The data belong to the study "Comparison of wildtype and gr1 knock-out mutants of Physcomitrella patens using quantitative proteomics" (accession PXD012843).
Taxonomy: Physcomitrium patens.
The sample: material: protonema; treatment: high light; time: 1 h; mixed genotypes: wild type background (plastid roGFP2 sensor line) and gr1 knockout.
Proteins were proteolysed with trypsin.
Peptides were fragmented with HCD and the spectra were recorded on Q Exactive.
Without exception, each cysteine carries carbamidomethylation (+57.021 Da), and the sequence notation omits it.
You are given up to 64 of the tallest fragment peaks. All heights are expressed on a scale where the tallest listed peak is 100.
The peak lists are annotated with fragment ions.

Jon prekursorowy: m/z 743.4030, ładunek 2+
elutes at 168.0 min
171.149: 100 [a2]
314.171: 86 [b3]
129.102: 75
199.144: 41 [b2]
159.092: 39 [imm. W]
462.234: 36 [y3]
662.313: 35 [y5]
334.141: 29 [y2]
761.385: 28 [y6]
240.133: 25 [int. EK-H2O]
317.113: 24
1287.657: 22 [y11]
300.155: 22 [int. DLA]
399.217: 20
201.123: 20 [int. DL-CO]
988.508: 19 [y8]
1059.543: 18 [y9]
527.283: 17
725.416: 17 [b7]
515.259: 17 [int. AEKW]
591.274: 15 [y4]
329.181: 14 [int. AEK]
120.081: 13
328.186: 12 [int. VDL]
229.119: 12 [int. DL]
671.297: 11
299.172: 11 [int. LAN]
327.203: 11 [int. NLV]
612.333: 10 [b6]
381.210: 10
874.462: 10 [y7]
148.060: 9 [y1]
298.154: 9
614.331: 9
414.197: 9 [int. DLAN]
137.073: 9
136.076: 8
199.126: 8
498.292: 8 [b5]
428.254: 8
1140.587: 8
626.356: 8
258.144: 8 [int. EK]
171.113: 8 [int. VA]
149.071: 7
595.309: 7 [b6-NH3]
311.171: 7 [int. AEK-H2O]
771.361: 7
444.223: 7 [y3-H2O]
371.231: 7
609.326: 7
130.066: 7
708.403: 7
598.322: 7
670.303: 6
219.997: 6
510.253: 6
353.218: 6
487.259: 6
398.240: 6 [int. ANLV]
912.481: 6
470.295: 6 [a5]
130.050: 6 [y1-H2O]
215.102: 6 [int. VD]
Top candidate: VVDLANLVAEKWE
P(correct): 0.99
Modifications: none
Chemical formula: C68H108N16O21
Intensity explained: 70%
Measured neutral mass: 1484.791 Da